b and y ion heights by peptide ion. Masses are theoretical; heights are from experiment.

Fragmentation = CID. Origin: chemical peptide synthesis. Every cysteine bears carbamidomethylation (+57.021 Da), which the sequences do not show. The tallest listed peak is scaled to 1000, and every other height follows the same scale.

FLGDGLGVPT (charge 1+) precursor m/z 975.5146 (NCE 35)
316.187, 1 = y3
318.181, 2 = b3
373.208, 2 = y4
433.208, 22 = b4
486.292, 10 = y5
490.230, 13 = b5
543.314, 26 = y6
603.314, 31 = b6
658.341, 9 = y7
660.335, 50 = b7
715.362, 29 = y8
759.404, 1000 = b8
828.446, 8 = y9
856.456, 54 = b9

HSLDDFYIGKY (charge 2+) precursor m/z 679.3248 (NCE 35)
225.098, 131 = b2
310.176, 169 = y2
322.176, 19 = y5²⁺
338.182, 76 = b3
358.156, 20 = b6²⁺
367.198, 428 = y3
453.209, 148 = b4
453.224, 148 = y7²⁺
480.282, 294 = y4
496.230, 54 = b8²⁺
524.740, 92 = b9²⁺
567.279, 64 = y9²⁺
568.236, 302 = b5
588.788, 852 = b10²⁺
643.345, 192 = y5
715.305, 145 = b6
790.413, 291 = y6
878.368, 456 = b7
905.440, 176 = y7
991.452, 1000 = b8
1020.467, 174 = y8
1048.473, 531 = b9
1133.551, 262 = y9
1176.568, 207 = b10
1220.583, 252 = y10

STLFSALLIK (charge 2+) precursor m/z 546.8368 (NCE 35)
189.087, 134 = b2
260.197, 97 = y2
279.205, 1 = y5²⁺
302.171, 117 = b3
322.721, 1 = y6²⁺
373.281, 156 = y3
449.239, 184 = b4
452.797, 353 = y8²⁺
486.365, 125 = y4
503.321, 36 = y9²⁺
536.271, 39 = b5
557.402, 186 = y5
607.309, 44 = b6
644.434, 694 = y6
720.393, 65 = b7
791.503, 1000 = y7
833.477, 91 = b8
904.587, 644 = y8
946.561, 145 = b9
1005.634, 3 = y9

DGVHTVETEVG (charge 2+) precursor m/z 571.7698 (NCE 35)
173.056, 6 = b2
175.108, 25 = y2
272.124, 8 = b3
304.150, 7 = y3
305.153, 2 = b6²⁺
405.198, 24 = y4
409.183, 8 = b4
420.198, 5 = b8²⁺
436.211, 3 = y8²⁺
484.720, 224 = b9²⁺
510.231, 10 = b5
514.256, 73 = y10²⁺
534.241, 1000 = y5
534.254, 1000 = b10²⁺
609.299, 13 = b6
633.309, 3 = y6
734.357, 11 = y7
738.342, 46 = b7
839.389, 27 = b8
871.416, 5 = y8
968.432, 321 = b9
970.484, 10 = y9
1027.505, 1 = y10

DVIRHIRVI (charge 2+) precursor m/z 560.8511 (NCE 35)
215.103, 28 = b2
231.170, 13 = y2
311.177, 11 = b5²⁺
319.211, 20 = y5²⁺
328.187, 13 = b3
367.719, 12 = b6²⁺
387.271, 60 = y3
397.261, 55 = y6²⁺
445.770, 426 = b7²⁺
453.803, 30 = y7²⁺
484.288, 84 = b4
495.304, 403 = b8²⁺
500.355, 68 = y4
503.338, 1000 = y8²⁺
621.347, 51 = b5
637.414, 185 = y5
734.431, 47 = b6
793.516, 4 = y6
890.532, 12 = b7
906.600, 1 = y7
989.600, 8 = b8

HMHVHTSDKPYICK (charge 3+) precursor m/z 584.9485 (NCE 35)
253.121, 20 = b4²⁺
269.107, 437 = b2
292.149, 7 = y4²⁺
307.143, 373 = y2
321.650, 116 = b5²⁺
340.675, 40 = y5²⁺
372.174, 78 = b6²⁺
404.723, 231 = y6²⁺
406.166, 57 = b3
415.690, 37 = b7²⁺
420.228, 89 = y3
462.236, 93 = y7²⁺
473.203, 186 = b8²⁺
505.234, 257 = b4
505.752, 257 = y8²⁺
537.251, 373 = b9²⁺
556.276, 395 = y9²⁺
624.806, 121 = y10²⁺
642.293, 162 = b5
667.309, 57 = b11²⁺
674.340, 205 = y11²⁺
680.344, 569 = y5
723.851, 297 = b12²⁺
742.869, 1000 = y12²⁺
743.341, 847 = b6
803.866, 198 = b13²⁺
808.390, 750 = y13²⁺
808.439, 750 = y6
830.373, 14 = b7
923.466, 71 = y7
945.400, 229 = b8
1010.498, 115 = y8
1073.495, 22 = b9
1111.545, 97 = y9
1248.604, 50 = y10
1347.673, 6 = y11

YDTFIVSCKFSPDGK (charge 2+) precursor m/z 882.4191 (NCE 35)
279.098, 28 = b2
319.161, 29 = y3
380.145, 88 = b3
416.214, 159 = y4
503.246, 155 = y5
513.240, 50 = y9²⁺
527.214, 53 = b4
562.774, 88 = y10²⁺
619.316, 104 = y11²⁺
631.300, 19 = b10²⁺
640.298, 177 = b5
650.314, 170 = y6
674.816, 24 = b11²⁺
692.850, 102 = y12²⁺
723.342, 32 = b12²⁺
739.366, 106 = b6
743.374, 633 = y13²⁺
778.409, 150 = y7
800.887, 216 = y14²⁺
809.366, 218 = b14²⁺
826.398, 113 = b7
938.440, 213 = y8
986.429, 40 = b8
1025.472, 1000 = y9
1114.524, 73 = b9
1124.541, 944 = y10
1237.625, 311 = y11
1261.592, 204 = b10
1348.624, 265 = b11
1384.693, 59 = y12
1445.677, 17 = b12
1485.741, 4 = y13
1560.704, 232 = b13
1617.725, 27 = b14

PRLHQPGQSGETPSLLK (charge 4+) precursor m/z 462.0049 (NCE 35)
147.113, 30 = y1
184.126, 2 = b3²⁺
187.144, 15 = y3²⁺
211.459, 7 = b5³⁺
252.656, 47 = b4²⁺
254.161, 12 = b2
260.197, 59 = y2
262.817, 6 = b7³⁺
279.186, 196 = y5²⁺
305.503, 31 = b8³⁺
316.685, 942 = b5²⁺
329.710, 127 = y6²⁺
334.514, 44 = b9³⁺
353.521, 108 = b10³⁺
365.211, 23 = b6²⁺
367.245, 19 = b3
373.281, 26 = y3
393.722, 109 = b7²⁺
394.232, 53 = y7²⁺
396.535, 469 = b11³⁺
422.742, 24 = y8²⁺
430.218, 1000 = b12³⁺
457.751, 4 = b8²⁺
460.313, 1 = y4
462.569, 3 = b13³⁺
466.258, 1 = y9²⁺
491.580, 25 = b14³⁺
493.591, 39 = y14³⁺
501.267, 102 = b9²⁺
504.304, 294 = b4
529.274, 10 = b15³⁺
529.778, 219 = b10²⁺
530.288, 219 = y10²⁺
531.286, 57 = y15³⁺
557.366, 546 = y5
558.798, 213 = y11²⁺
566.969, 101 = b16³⁺
583.320, 143 = y16³⁺
594.299, 479 = b11²⁺
632.363, 149 = b5
644.823, 207 = b12²⁺
658.413, 210 = y6
671.354, 12 = y13²⁺
693.350, 8 = b13²⁺
729.415, 9 = b6
736.866, 16 = b14²⁺
739.884, 6 = y14²⁺
786.437, 9 = b7
787.456, 53 = y7
793.408, 13 = b15²⁺
796.426, 1 = y15²⁺
844.477, 1 = y8
914.495, 11 = b8
931.509, 1 = y9
1116.589, 2 = y11

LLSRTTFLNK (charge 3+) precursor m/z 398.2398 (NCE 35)
131.081, 1 = y2²⁺
147.113, 7 = y1
187.624, 3 = y3²⁺
227.175, 299 = b2
235.658, 12 = b4²⁺
261.156, 52 = y2
261.158, 52 = y4²⁺
286.182, 3 = b5²⁺
311.682, 5 = y5²⁺
314.207, 12 = b3
362.205, 5 = y6²⁺
374.240, 66 = y3
410.240, 3 = b7²⁺
466.782, 9 = b8²⁺
470.309, 5 = b4
521.308, 104 = y4
523.803, 13 = b9²⁺
540.314, 1000 = y9²⁺
571.356, 5 = b5
622.356, 8 = y5
672.404, 12 = b6
723.404, 4 = y6
819.472, 5 = b7
879.505, 1 = y7
932.556, 2 = b8

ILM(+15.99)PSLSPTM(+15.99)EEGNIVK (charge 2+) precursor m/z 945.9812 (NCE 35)
359.265, 6 = y3
374.211, 112 = b3
468.229, 4 = y8²⁺
471.264, 3 = b4
473.308, 5 = y4
518.753, 1 = y9²⁺
530.330, 39 = y5
558.296, 33 = b5
567.279, 21 = y10²⁺
610.795, 18 = y11²⁺
659.372, 31 = y6
667.337, 7 = y12²⁺
671.380, 139 = b6
710.853, 24 = y13²⁺
758.412, 113 = b7
759.379, 655 = y14²⁺
788.415, 31 = y7
832.897, 773 = y15²⁺
855.464, 4 = b8
889.439, 28 = y16²⁺
935.450, 17 = y8
956.512, 4 = b9
1036.498, 16 = y9
1103.547, 15 = b10
1133.551, 647 = y10
1220.583, 700 = y11
1232.590, 16 = b11
1333.667, 92 = y12
1361.633, 24 = b12
1418.654, 7 = b13
1420.699, 36 = y13
1517.752, 1000 = y14
1532.697, 11 = b14
1645.781, 27 = b15
1664.787, 8 = y15
1744.850, 24 = b16

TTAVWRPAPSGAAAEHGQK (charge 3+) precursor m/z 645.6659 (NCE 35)
203.103, 22 = b2
235.130, 5 = y4²⁺
274.140, 28 = b3
275.171, 9 = y2
332.193, 20 = y3
335.169, 13 = y6²⁺
358.198, 9 = b6²⁺
370.688, 30 = y7²⁺
373.208, 35 = b4
406.206, 10 = y8²⁺
434.717, 16 = y9²⁺
442.243, 23 = b8²⁺
469.252, 48 = y4
478.233, 11 = y10²⁺
490.769, 12 = b9²⁺
526.760, 137 = y11²⁺
534.285, 15 = b10²⁺
559.287, 48 = b5
562.278, 14 = y12²⁺
562.796, 33 = b11²⁺
598.294, 105 = y5
598.315, 105 = b12²⁺
610.805, 134 = y13²⁺
633.833, 155 = b13²⁺
669.331, 105 = y6
669.352, 105 = b14²⁺
688.855, 103 = y14²⁺
715.389, 52 = b6
733.873, 21 = b15²⁺
740.369, 87 = y7
781.895, 708 = y15²⁺
802.402, 24 = b16²⁺
811.406, 35 = y8
812.441, 23 = b7
830.913, 23 = b17²⁺
866.948, 1000 = y17²⁺
868.427, 80 = y9
883.478, 79 = b8
894.942, 68 = b18²⁺
917.471, 30 = y18²⁺
955.459, 25 = y10
980.531, 1 = b9
1052.512, 22 = y11
1067.563, 13 = b10
1123.549, 2 = y12
1124.585, 7 = b11
1195.622, 10 = b12
1220.602, 9 = y13
1266.659, 4 = b13
1337.696, 2 = b14
1466.739, 2 = b15

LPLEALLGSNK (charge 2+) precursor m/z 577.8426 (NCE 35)
211.144, 76 = b2
261.156, 16 = y2
316.192, 1 = y6²⁺
324.228, 35 = b3
348.188, 50 = y3
351.711, 1 = y7²⁺
405.209, 213 = y4
416.232, 1 = y8²⁺
453.271, 93 = b4
472.774, 31 = y9²⁺
518.293, 169 = y5
521.301, 1000 = y10²⁺
524.308, 111 = b5
631.377, 151 = y6
637.392, 153 = b6
702.414, 283 = y7
750.476, 118 = b7
807.497, 34 = b8
831.457, 269 = y8
894.529, 8 = b9
944.541, 312 = y9
1008.572, 17 = b10
1041.594, 94 = y10

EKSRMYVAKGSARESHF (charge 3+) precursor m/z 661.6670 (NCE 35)
258.145, 27 = b2
303.145, 71 = y2
345.177, 9 = b3
390.177, 61 = y3
483.247, 82 = b8²⁺
509.757, 206 = y9²⁺
545.275, 48 = y10²⁺
547.295, 295 = b9²⁺
594.810, 1000 = y11²⁺
619.322, 79 = b11²⁺
675.321, 56 = y5
746.358, 80 = y6
795.382, 62 = b6
797.412, 197 = b14²⁺
833.390, 115 = y7
890.411, 640 = y8
894.450, 265 = b7
909.457, 298 = b16²⁺
927.476, 86 = y16²⁺
965.487, 167 = b8
1018.506, 134 = y9
1089.544, 49 = y10
1093.582, 95 = b9